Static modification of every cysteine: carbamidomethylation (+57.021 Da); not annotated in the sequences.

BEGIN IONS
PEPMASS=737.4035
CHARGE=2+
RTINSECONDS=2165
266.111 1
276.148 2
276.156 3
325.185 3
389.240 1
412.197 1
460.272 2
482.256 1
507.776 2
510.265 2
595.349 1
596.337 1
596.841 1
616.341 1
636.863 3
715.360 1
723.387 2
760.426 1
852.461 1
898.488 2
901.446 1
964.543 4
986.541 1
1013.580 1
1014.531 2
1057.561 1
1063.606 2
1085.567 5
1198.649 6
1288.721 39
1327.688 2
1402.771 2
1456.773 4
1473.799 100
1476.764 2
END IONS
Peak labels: none made
Likeliest peptide: unassigned
Neutral mass: 1472.792 Da

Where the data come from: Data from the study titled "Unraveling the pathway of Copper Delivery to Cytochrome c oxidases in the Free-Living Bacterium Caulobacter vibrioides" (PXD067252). This sample is of Caulobacter vibrioides NA1000 origin. The sample: strain: NA1000; material: whole cells. The proteins were cleaved with trypsin. The mass spectrometer was timsTOF Pro.